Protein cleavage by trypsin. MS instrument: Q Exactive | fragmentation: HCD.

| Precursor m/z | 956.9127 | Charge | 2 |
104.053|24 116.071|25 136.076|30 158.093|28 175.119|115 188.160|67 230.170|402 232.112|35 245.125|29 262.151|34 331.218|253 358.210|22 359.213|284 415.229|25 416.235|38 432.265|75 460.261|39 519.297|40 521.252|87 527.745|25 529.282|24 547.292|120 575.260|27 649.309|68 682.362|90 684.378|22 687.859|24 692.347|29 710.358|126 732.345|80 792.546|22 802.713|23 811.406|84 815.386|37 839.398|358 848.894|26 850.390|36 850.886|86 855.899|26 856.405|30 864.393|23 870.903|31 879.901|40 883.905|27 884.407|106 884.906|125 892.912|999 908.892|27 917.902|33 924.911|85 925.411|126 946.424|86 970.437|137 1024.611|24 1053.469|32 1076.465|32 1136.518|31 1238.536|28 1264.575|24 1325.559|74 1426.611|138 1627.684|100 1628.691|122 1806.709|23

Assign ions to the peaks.
175.119 (y1) | 262.151 (y2) | 521.252 (y4) | 649.309 (y5) | 359.213 (b1) | 460.261 (b2) | 547.292 (b3) | 710.358 (b4) | 839.398 (b5) | 970.437 (b6) | 158.093 (y1-NH3) | 245.125 (y2-NH3) | 732.345 (y6-CH4SO) | 529.282 (b3-H2O) | 692.347 (b4-H2O) | 331.218 (a1) | 432.265 (a2) | 519.297 (a3) | 682.362 (a4) | 811.406 (a5) | 924.911 (precursor-CH4SO^2) | 104.053 (imm(M)) | 136.076 (imm(Y)) | 230.170 (intact tag) | 925.411 (precursor-CH4SO^2 13C)

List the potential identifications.
- (tmt)-ETSYEMM(ox)M(ox)QC(cam)VSR [fairly high, 90%]

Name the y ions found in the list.
y1, y2, y4 and y5.

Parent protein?
Mitochondrial carrier homolog 1 (Mtch1, Q791T5), residues 197 to 209.

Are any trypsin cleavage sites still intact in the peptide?
No.